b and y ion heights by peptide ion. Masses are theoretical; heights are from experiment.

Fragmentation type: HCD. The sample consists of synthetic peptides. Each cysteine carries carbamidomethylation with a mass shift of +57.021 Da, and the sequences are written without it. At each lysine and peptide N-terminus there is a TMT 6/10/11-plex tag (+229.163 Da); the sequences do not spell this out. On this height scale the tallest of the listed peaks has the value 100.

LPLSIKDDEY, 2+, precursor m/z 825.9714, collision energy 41
182.081, 3% "y1";
343.254, 100% "b1";
440.307, 12% "b2";
553.391, 14% "b3";
555.886, 2% "b6^2";
613.400, 10% "b7^2";
640.423, 22% "b4";
670.913, 10% "b8^2";
753.507, 8% "b5";
898.436, 36% "y5";
1011.520, 13% "y6";
1098.552, 32% "y7";
1211.636, 11% "y8";
1308.688, 63% "y9"

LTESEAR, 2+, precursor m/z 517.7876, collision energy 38
175.119, 61% "y1";
246.156, 100% "y2";
343.254, 16% "b1";
444.302, 8% "b2";
462.231, 18% "y4";
573.345, 22% "b3";
591.273, 5% "y5";
660.377, 20% "b4";
692.321, 18% "y6";
789.419, 68% "b5";
860.456, 13% "b6"

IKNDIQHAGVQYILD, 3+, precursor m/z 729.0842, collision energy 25
247.129, 88% "y2";
465.295, 38% "b4^2";
585.866, 12% "b6^2";
654.395, 50% "b7^2";
689.914, 38% "b8^2";
718.425, 25% "b9^2";
767.959, 75% "b10^2";
831.988, 88% "b11^2";
913.520, 100% "b12^2";
970.062, 75% "b13^2"

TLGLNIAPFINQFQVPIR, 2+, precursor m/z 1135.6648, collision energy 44
175.119, 32% "y1";
288.203, 2% "y2";
331.218, 78% "b1";
385.256, 29% "y3";
444.302, 38% "b2";
484.324, 10% "y4";
501.323, 80% "b3";
612.383, 5% "y5";
614.407, 38% "b4";
728.450, 100% "b5";
759.451, 8% "y6";
841.534, 25% "b6";
887.510, 5% "y7";
912.572, 31% "b7";
1001.553, 8% "y8";
1114.637, 6% "y9";
1156.693, 4% "b9";
1261.705, 3% "y10";
1358.758, 27% "y11";
1429.795, 15% "y12";
1542.879, 5% "y13";
1656.922, 6% "y14";
1827.028, 4% "y16";
1940.112, 1% "y17"

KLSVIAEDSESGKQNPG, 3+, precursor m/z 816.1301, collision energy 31
173.092, 64% "y2";
287.135, 12% "y3";
350.760, 4% "b2^2";
394.276, 36% "b3^2";
443.810, 56% "b4^2";
500.352, 80% "b5^2";
535.871, 64% "b6^2";
587.428, 12% "b1";
600.392, 64% "b7^2";
657.905, 100% "b8^2";
701.421, 24% "b9^2";
765.943, 36% "b10^2";
809.459, 20% "b11^2";
829.473, 24% "y6";
886.613, 12% "b4";
916.505, 28% "y7";
999.697, 12% "b5";
1016.598, 20% "b13^2";
1045.548, 12% "y8";
1080.628, 24% "b14^2";
1132.580, 16% "y9";
1137.649, 40% "b15^2";
1247.607, 20% "y10";
1314.803, 8% "b8";
1447.686, 12% "y12"

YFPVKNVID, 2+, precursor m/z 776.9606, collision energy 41
393.234, 100% "b1";
540.302, 74% "b2";
547.344, 21% "b5^2";
604.366, 69% "b6^2";
637.355, 10% "b3";
653.900, 19% "b7^2";
710.442, 5% "b8^2";
736.423, 20% "b4";
817.498, 25% "y5";
916.567, 3% "y6";
1013.619, 40% "y7";
1160.688, 16% "y8"

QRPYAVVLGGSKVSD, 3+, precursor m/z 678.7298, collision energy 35
221.077, 5% "y2";
257.669, 5% "b2^2";
358.229, 1% "b1";
387.727, 2% "b4^2";
423.245, 11% "b5^2";
439.743, 1% "y7^2";
472.779, 33% "b6^2";
496.285, 2% "y8^2";
514.330, 3% "b2";
522.314, 47% "b7^2";
578.856, 25% "b8^2";
607.366, 11% "b9^2";
635.877, 5% "b10^2";
677.403, 4% "y4";
679.393, 100% "b11^2";
764.435, 4% "y5";
774.446, 1% "b4";
821.457, 11% "y6";
845.483, 4% "b5";
858.022, 3% "b12^2";
878.478, 38% "y7";
944.552, 9% "b6";
991.562, 19% "y8";
1043.620, 9% "b7";
1090.631, 6% "y9";
1156.704, 2% "b8";
1189.699, 1% "y10";
1520.852, 1% "y13"

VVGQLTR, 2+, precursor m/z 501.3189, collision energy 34
175.119, 100% "y1";
276.167, 8% "y2";
329.239, 62% "b1";
389.251, 5% "y3";
428.307, 32% "b2";
485.328, 23% "b3";
517.309, 3% "y4";
574.331, 25% "y5";
613.387, 93% "b4";
673.399, 58% "y6";
726.471, 44% "b5";
827.519, 25% "b6"

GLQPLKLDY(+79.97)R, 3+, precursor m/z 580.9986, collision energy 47
175.119, 25% "y1";
287.192, 33% "b1";
400.276, 40% "b2";
418.149, 100% "y2";
528.334, 42% "b3";
533.176, 6% "y3";
548.368, 5% "b6^2";
604.910, 1% "b7^2";
607.331, 2% "y7^2";
625.387, 2% "b4";
646.260, 5% "y4";
662.424, 4% "b8^2";
738.471, 5% "b5";
1213.654, 2% "y7"

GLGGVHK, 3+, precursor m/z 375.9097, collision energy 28
257.171, 100% "y2^2";
287.192, 1% "b1";
306.705, 3% "y3^2";
335.216, 2% "y4^2";
363.727, 2% "y5^2";
375.727, 7% "b6^2";
376.276, 74% "y1";
400.276, 3% "b2";
420.269, 2% "y6^2";
457.297, 7% "b3";
513.335, 28% "y2";
514.319, 60% "b4";
612.403, 2% "y3";
613.387, 43% "b5";
750.446, 1% "b6"

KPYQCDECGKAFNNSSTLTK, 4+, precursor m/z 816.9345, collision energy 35
294.218, 44% "b1^2";
295.707, 2% "y3^2";
342.744, 4% "b2^2";
376.276, 62% "y1";
424.276, 19% "b3^2";
477.323, 100% "y2";
488.305, 32% "b4^2";
568.320, 15% "b5^2";
587.428, 58% "b1";
590.407, 50% "y3";
625.834, 73% "b6^2";
652.009, 20% "b10^3";
675.688, 24% "b11^3";
690.355, 23% "b7^2";
691.455, 50% "y4";
724.711, 23% "b12^3";
762.725, 40% "b13^3";
770.370, 10% "b8^2";
778.487, 57% "y5";
798.881, 8% "b9^2";
800.740, 50% "b14^3";
829.750, 35% "b15^3";
847.544, 8% "b3";
858.761, 20% "b16^3";
863.499, 17% "y12^2";
865.519, 36% "y6";
892.444, 21% "b17^3";
893.437, 6% "y19^3";
930.138, 7% "b18^3";
943.514, 19% "y13^2";
975.603, 6% "b4";
977.510, 12% "b10^2";
979.562, 16% "y7";
1008.035, 44% "y14^2";
1065.549, 26% "y15^2";
1086.563, 9% "b12^2";
1093.605, 27% "y8";
1143.584, 10% "b13^2";
1145.564, 34% "y16^2";
1200.606, 8% "b14^2";
1209.593, 10% "y17^2";
1240.673, 21% "y9";
1250.660, 12% "b6";
1287.638, 7% "b16^2";
1291.125, 5% "y18^2";
1311.711, 13% "y10";
1339.651, 31% "y19^2";
1379.703, 4% "b7"

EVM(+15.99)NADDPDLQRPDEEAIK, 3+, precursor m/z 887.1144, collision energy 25
359.213, 3% "b1";
376.276, 3% "y1";
458.281, 2% "b2";
560.397, 2% "y3";
689.440, 2% "y4";
714.406, 25% "y10^2";
815.391, 3% "b12^2";
818.482, 8% "y5";
820.446, 100% "y12^2";
877.960, 17% "y13^2";
905.424, 7% "b6";
921.430, 10% "b14^2";
985.952, 1% "b15^2";
1020.451, 29% "b7";
1028.013, 1% "y16^2";
1030.562, 3% "y7";
1101.531, 1% "y17^2";
1142.534, 1% "b18^2";
1151.065, 1% "y18^2";
1232.530, 5% "b9"